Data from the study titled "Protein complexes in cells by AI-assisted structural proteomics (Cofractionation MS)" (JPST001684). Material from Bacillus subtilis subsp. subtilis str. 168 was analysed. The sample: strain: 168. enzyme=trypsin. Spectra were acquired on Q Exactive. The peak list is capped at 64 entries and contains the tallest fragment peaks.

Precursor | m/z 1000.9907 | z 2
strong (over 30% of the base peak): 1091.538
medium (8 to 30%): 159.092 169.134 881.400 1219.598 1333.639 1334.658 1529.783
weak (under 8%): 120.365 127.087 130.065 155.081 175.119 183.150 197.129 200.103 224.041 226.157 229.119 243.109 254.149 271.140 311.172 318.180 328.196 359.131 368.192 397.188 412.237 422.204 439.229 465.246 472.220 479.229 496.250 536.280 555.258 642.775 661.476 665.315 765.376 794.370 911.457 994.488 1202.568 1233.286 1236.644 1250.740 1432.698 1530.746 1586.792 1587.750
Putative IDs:
- IDWGPVNQPISEEAFE(me)R (confidence 0.90)
Elemental formula: C90H133N23O29; Precursor error: +1.4 ppm; Share of listed intensity explained: 81%; Backbone bonds with an ion: 15 of 16; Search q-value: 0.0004; Taxon: Bacillus subtilis; Observed mass: 1999.967 Da
Fragment assignments:
y1	175.119
y2	318.180
y3	465.246
y4	536.280
y5	665.315
y6	794.370
y7	881.400
y8	994.488
y9	1091.538
y10	1219.598
y11	1333.639
y12	1432.698
y13	1529.783
y13++	765.376
y14	1586.792
b2	229.119
b4	472.220
y10-NH3	1202.568
b3-H2O	397.188
int(GP-CO)	127.087
int(GP)	155.081
int(PV-CO)	169.134
int(PV)	197.129
int(NQ)	243.109
int(GPV)	254.149
int(PVN)	311.172
int(GPVN)	368.192
int(PVNQ)	439.229
immonium W	159.092